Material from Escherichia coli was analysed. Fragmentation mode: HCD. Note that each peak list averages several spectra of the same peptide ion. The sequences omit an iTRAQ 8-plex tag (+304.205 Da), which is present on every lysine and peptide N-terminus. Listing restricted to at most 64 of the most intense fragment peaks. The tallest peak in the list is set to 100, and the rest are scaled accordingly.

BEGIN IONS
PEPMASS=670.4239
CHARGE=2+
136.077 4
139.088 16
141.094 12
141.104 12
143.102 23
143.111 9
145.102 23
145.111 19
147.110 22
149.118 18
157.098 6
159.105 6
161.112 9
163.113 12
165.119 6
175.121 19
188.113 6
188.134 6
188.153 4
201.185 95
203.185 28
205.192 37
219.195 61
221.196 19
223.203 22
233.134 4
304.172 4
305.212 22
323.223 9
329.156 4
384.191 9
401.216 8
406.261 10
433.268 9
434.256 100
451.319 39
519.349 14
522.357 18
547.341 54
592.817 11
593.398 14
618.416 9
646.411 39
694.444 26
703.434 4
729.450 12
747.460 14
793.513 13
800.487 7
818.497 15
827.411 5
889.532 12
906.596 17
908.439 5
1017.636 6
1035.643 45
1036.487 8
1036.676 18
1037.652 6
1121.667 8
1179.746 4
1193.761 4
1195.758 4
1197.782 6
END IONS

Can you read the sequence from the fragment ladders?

The precursor's neutral mass is 1338.833 Da, given m/z 670.4239 and charge 2+.

Starting from water plus a proton (19.018), the y series reads from the C-terminus:
y1 451.319: +432.301 = K(+304.21)
y2 522.357: +71.038 = A
y3 593.398: +71.041 = A
y4 694.444: +101.046 = T
y5 793.513: +99.069 = V
y6 906.596: +113.083 = L/I
Step from the last y ion to MH+: 433.24 = E with the terminal +304.21

b series (read from the N-terminus; start 1.007, a proton):
b1 434.256: +433.249 = E with the terminal +304.21
b2 547.341: +113.085 = L/I
b3 646.411: +99.070 = V
b4 747.460: +101.049 = T
b5 818.497: +71.037 = A
b6 889.532: +71.035 = A
From the last b ion to the whole peptide (MH+ - H2O): 432.30 = K(+304.21)

The match is ELVTAAK (calculated mass 1338.833 Da). Caveat: nothing in these steps tells L from I.

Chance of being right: 0.99
Fragment assignments:
305.212	whole tag
406.261	a1
434.256	b1
451.319	y1
519.349	a2
522.357	y2
547.341	b2
593.398	y3
618.416	a3
646.411	b3
694.444	y4
729.450	b4-H2O
747.460	b4
793.513	y5
800.487	b5-H2O
818.497	b5
889.532	b6
906.596	y6